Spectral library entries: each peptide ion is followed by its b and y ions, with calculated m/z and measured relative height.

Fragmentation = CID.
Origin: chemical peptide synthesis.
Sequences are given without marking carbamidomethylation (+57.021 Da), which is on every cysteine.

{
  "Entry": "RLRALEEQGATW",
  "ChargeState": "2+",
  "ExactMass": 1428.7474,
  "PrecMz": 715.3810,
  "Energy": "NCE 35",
  "data": [[205.097, 9, "y1"], [270.192, 11, "b2"], [306.145, 70, "y2"], [370.232, 54, "b6++"], [377.182, 2, "y3"], [426.294, 53, "b3"], [434.203, 4, "y4"], [434.754, 100, "b7++"], [497.331, 17, "b4"], [498.783, 44, "b8++"], [527.294, 65, "b9++"], [562.262, 26, "y5"], [562.812, 98, "b10++"], [610.415, 30, "b5"], [613.336, 93, "b11++"], [637.330, 3, "y11++"], [691.305, 15, "y6"], [739.457, 92, "b6"], [820.347, 1, "y7"], [868.500, 60, "b7"], [933.431, 3, "y8"], [996.559, 4, "b8"], [1004.468, 3, "y9"], [1053.580, 3, "b9"], [1124.617, 8, "b10"], [1160.569, 12, "y10"], [1225.665, 2, "b11"], [1273.654, 15, "y11"]]
}

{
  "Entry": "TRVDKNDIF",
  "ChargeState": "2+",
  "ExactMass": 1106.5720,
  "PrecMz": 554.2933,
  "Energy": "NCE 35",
  "data": [[166.086, 3, "y1"], [258.156, 8, "b2"], [279.170, 6, "y2"], [300.677, 1, "b5++"], [318.671, 1, "y5++"], [357.224, 5, "b3"], [357.698, 11, "b6++"], [376.185, 1, "y6++"], [394.197, 1, "y3"], [415.212, 36, "b7++"], [471.754, 100, "b8++"], [472.251, 48, "b4"], [503.769, 1, "y8++"], [508.240, 3, "y4"], [600.346, 14, "b5"], [636.335, 7, "y5"], [714.389, 9, "b6"], [751.362, 1, "y6"], [829.416, 19, "b7"], [850.430, 3, "y7"], [942.500, 5, "b8"]]
}

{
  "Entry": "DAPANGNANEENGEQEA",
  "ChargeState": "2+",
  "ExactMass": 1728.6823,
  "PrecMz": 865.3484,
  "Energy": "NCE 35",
  "data": [[284.124, 12, "b3"], [347.156, 27, "y3"], [355.161, 45, "b4"], [469.204, 27, "b5"], [476.199, 4, "y4"], [526.226, 10, "b6"], [533.220, 24, "y5"], [640.269, 29, "b7"], [647.263, 61, "y6"], [711.306, 70, "b8"], [776.306, 100, "y7"], [825.349, 45, "b9"], [905.348, 47, "y8"], [954.391, 94, "b10"], [1019.391, 82, "y9"], [1083.434, 98, "b11"], [1090.428, 41, "y10"], [1197.477, 57, "b12"], [1204.471, 10, "y11"], [1254.498, 11, "b13"], [1261.493, 43, "y12"], [1375.536, 73, "y13"], [1383.541, 79, "b14"], [1446.573, 2, "y14"], [1511.599, 48, "b15"], [1543.625, 1, "y15"]]
}

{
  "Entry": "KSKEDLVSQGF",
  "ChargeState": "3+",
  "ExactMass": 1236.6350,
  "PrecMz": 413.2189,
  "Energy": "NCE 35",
  "data": [[166.086, 21, "y1"], [172.618, 1, "b3++"], [216.134, 1, "b2"], [223.108, 13, "y2"], [237.140, 1, "b4++"], [294.653, 2, "b5++"], [344.229, 1, "b3"], [351.166, 2, "y3"], [351.195, 2, "b6++"], [400.729, 7, "b7++"], [438.198, 2, "y4"], [444.245, 3, "b8++"], [473.272, 1, "b4"], [508.275, 41, "b9++"], [536.785, 100, "b10++"], [537.267, 100, "y5"], [555.277, 1, "y10++"], [588.299, 1, "b5"], [650.351, 1, "y6"], [701.383, 1, "b6"], [765.378, 1, "y7"], [800.451, 1, "b7"], [887.483, 1, "b8"]]
}

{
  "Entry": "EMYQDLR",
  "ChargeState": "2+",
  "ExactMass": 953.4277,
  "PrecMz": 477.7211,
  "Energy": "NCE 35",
  "data": [[175.119, 25, "y1"], [261.090, 8, "b2"], [266.148, 1, "y4++"], [288.203, 42, "y2"], [347.680, 74, "y5++"], [403.230, 100, "y3"], [413.200, 2, "y6++"], [424.154, 5, "b3"], [531.289, 45, "y4"], [552.212, 1, "b4"], [667.239, 15, "b5"], [694.352, 28, "y5"], [780.323, 1, "b6"], [825.392, 1, "y6"]]
}

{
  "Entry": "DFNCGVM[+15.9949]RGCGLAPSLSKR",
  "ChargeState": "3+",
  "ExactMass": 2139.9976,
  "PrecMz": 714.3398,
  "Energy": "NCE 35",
  "data": [[252.169, 1, "y4++"], [263.103, 2, "b2"], [295.685, 1, "y5++"], [303.214, 1, "y2"], [344.211, 16, "y6++"], [377.146, 2, "b3"], [379.730, 7, "y7++"], [390.246, 2, "y3"], [436.272, 1, "y8++"], [464.782, 3, "y9++"], [498.705, 1, "b8++"], [503.330, 4, "y4"], [527.216, 2, "b9++"], [537.176, 5, "b4"], [544.798, 2, "y10++"], [573.308, 3, "y11++"], [590.362, 8, "y5"], [594.198, 3, "b5"], [607.231, 5, "b10++"], [635.742, 5, "b11++"], [651.359, 14, "y12++"], [687.415, 100, "y6"], [692.284, 8, "b12++"], [693.266, 50, "b6"], [724.877, 11, "y13++"], [727.802, 9, "b13++"], [758.452, 27, "y7"], [774.411, 6, "y14++"], [776.329, 1, "b14++"], [802.922, 37, "y15++"], [840.302, 2, "b7"], [871.536, 4, "y8"], [876.387, 1, "b16++"], [882.937, 29, "y16++"], [919.903, 3, "b17++"], [928.557, 10, "y9"], [939.958, 24, "y17++"], [983.950, 1, "b18++"], [996.403, 1, "b8"], [1013.493, 1, "y18++"], [1053.424, 2, "b9"], [1088.588, 1, "y10"], [1145.609, 1, "y11"], [1213.455, 1, "b10"], [1270.476, 1, "b11"], [1301.711, 1, "y12"], [1383.560, 3, "b12"], [1454.597, 4, "b13"], [1604.836, 1, "y15"], [1638.682, 1, "b15"], [1751.766, 1, "b16"]]
}

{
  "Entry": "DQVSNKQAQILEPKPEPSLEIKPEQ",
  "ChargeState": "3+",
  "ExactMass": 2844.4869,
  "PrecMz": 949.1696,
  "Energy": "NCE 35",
  "data": [[276.119, 1, "y2"], [343.161, 2, "b3"], [372.200, 1, "y6++"], [373.172, 22, "y3"], [400.698, 1, "b7++"], [430.193, 1, "b4"], [436.217, 1, "b8++"], [472.258, 1, "y8++"], [500.246, 2, "b9++"], [501.267, 8, "y4"], [520.785, 1, "y9++"], [544.236, 1, "b5"], [556.788, 2, "b10++"], [585.306, 1, "y10++"], [613.330, 1, "b11++"], [614.351, 9, "y5"], [633.832, 3, "y11++"], [672.331, 2, "b6"], [677.852, 1, "b12++"], [697.880, 1, "y12++"], [726.378, 2, "b13++"], [743.393, 2, "y6"], [746.406, 33, "y13++"], [790.426, 1, "b14++"], [800.390, 4, "b7"], [810.928, 2, "y14++"], [856.477, 3, "y7"], [867.470, 9, "y15++"], [871.427, 3, "b8"], [903.473, 7, "b16++"], [924.012, 4, "y16++"], [943.509, 1, "y8"], [988.041, 2, "y17++"], [995.516, 3, "b18++"], [999.485, 6, "b9"], [1023.560, 8, "y18++"], [1040.562, 12, "y9"], [1052.058, 5, "b19++"], [1087.589, 7, "y19++"], [1112.569, 9, "b10"], [1116.579, 29, "b20++"], [1151.636, 6, "y20++"], [1169.605, 1, "y10"], [1173.121, 34, "b21++"], [1208.658, 8, "y21++"], [1225.654, 9, "b11"], [1237.168, 100, "b22++"], [1252.174, 16, "y22++"], [1266.658, 22, "y11"], [1285.695, 1, "b23++"], [1301.708, 6, "y23++"], [1350.216, 1, "b24++"], [1354.696, 28, "b12"], [1365.737, 1, "y24++"], [1394.753, 1, "y12"], [1451.749, 1, "b13"], [1491.805, 8, "y13"], [1579.844, 2, "b14"], [1620.848, 1, "y14"], [1676.897, 1, "b15"], [1733.932, 1, "y15"], [1805.939, 1, "b16"], [1847.016, 1, "y16"], [1902.992, 1, "b17"], [1990.024, 1, "b18"]]
}

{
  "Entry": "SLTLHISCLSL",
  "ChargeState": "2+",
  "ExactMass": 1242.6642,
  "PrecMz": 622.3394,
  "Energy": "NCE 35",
  "data": [[201.123, 9, "b2"], [219.134, 24, "y2"], [302.171, 6, "b3"], [332.218, 13, "y3"], [333.203, 1, "b6++"], [415.215, 3, "y7++"], [415.255, 3, "b4"], [456.734, 10, "b8++"], [471.758, 2, "y8++"], [492.249, 18, "y4"], [513.276, 19, "b9++"], [522.281, 45, "y9++"], [552.314, 18, "b5"], [556.792, 88, "b10++"], [578.823, 18, "y10++"], [579.281, 18, "y5"], [665.398, 16, "b6"], [692.365, 20, "y6"], [752.430, 26, "b7"], [829.424, 19, "y7"], [912.461, 37, "b8"], [942.508, 16, "y8"], [1025.545, 100, "b9"], [1043.555, 58, "y9"], [1112.577, 9, "b10"]]
}

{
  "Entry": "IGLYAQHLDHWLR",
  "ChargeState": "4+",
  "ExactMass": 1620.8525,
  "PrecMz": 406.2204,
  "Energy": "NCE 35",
  "data": [[171.113, 4, "b2"], [175.119, 1, "y1"], [237.645, 1, "y3++"], [242.794, 1, "y5+++"], [284.197, 1, "b3"], [288.203, 1, "y2"], [306.174, 2, "y4++"], [326.175, 1, "y7+++"], [363.688, 2, "y5++"], [368.861, 1, "y8+++"], [383.533, 2, "b10+++"], [392.211, 1, "b7++"], [392.540, 2, "y9+++"], [420.230, 1, "y6++"], [445.560, 1, "b11+++"], [446.895, 20, "y10+++"], [447.260, 20, "b4"], [448.753, 1, "b8++"], [474.282, 2, "y3"], [484.590, 31, "y11+++"], [488.759, 3, "y7++"], [503.597, 100, "y12+++"], [506.267, 1, "b9++"], [518.297, 1, "b5"], [552.789, 2, "y8++"], [574.796, 1, "b10++"], [588.307, 11, "y9++"], [611.341, 1, "y4"], [646.356, 1, "b6"], [667.836, 1, "b11++"], [669.839, 21, "y10++"], [724.378, 1, "b12++"], [726.368, 1, "y5"], [726.381, 1, "y11++"], [783.415, 1, "b7"], [839.452, 1, "y6"], [896.499, 1, "b8"], [976.511, 1, "y7"]]
}

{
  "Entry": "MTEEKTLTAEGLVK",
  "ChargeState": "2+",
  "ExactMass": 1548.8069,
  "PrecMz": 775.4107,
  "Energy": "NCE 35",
  "data": [[233.095, 5, "b2"], [246.181, 3, "y2"], [359.211, 7, "y7++"], [359.265, 7, "y3"], [362.138, 11, "b3"], [416.287, 24, "y4"], [417.207, 11, "b7++"], [466.277, 7, "y9++"], [467.731, 6, "b8++"], [491.181, 21, "b4"], [503.250, 13, "b9++"], [530.324, 21, "y10++"], [545.329, 35, "y5"], [594.845, 20, "y11++"], [596.282, 15, "b11++"], [616.366, 35, "y6"], [619.276, 27, "b5"], [652.824, 33, "b12++"], [659.367, 34, "y12++"], [702.358, 38, "b13++"], [709.891, 25, "y13++"], [717.414, 54, "y7"], [720.323, 35, "b6"], [830.498, 57, "y8"], [833.407, 23, "b7"], [931.546, 100, "y9"], [934.455, 27, "b8"], [1005.492, 20, "b9"], [1059.641, 41, "y10"], [1134.535, 17, "b10"], [1188.683, 23, "y11"], [1191.556, 10, "b11"], [1304.640, 16, "b12"], [1317.726, 12, "y12"], [1403.709, 23, "b13"], [1418.774, 1, "y13"]]
}

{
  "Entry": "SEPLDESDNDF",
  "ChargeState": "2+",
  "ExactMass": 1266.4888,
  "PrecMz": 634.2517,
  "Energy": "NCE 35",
  "data": [[217.082, 2, "b2"], [281.113, 3, "y2"], [314.135, 4, "b3"], [395.156, 1, "y3"], [427.219, 26, "b4"], [510.183, 10, "y4"], [542.246, 24, "b5"], [597.215, 100, "y5"], [671.288, 95, "b6"], [726.258, 24, "y6"], [758.320, 13, "b7"], [841.285, 34, "y7"], [873.347, 7, "b8"], [954.369, 1, "y8"], [987.390, 7, "b9"], [1051.422, 3, "y9"], [1102.417, 27, "b10"]]
}

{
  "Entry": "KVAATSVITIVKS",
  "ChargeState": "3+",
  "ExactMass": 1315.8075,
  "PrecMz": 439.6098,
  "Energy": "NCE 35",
  "data": [[150.108, 1, "b3++"], [167.110, 1, "y3++"], [223.652, 1, "y4++"], [228.171, 4, "b2"], [234.145, 4, "y2"], [236.150, 1, "b5++"], [274.176, 8, "y5++"], [279.666, 1, "b6++"], [299.208, 1, "b3"], [329.200, 19, "b7++"], [330.718, 13, "y6++"], [333.213, 15, "y3"], [370.245, 2, "b4"], [380.252, 2, "y7++"], [385.742, 26, "b8++"], [446.297, 9, "y4"], [471.293, 3, "b5"], [474.292, 1, "y9++"], [492.808, 11, "b10++"], [509.811, 1, "y10++"], [542.342, 22, "b11++"], [547.345, 29, "y5"], [558.325, 8, "b6"], [594.864, 2, "y12++"], [606.390, 100, "b12++"], [657.393, 25, "b7"], [660.429, 10, "y6"], [759.497, 1, "y7"], [770.477, 7, "b8"], [846.529, 1, "y8"], [871.525, 2, "b9"], [984.609, 2, "b10"], [1083.677, 11, "b11"]]
}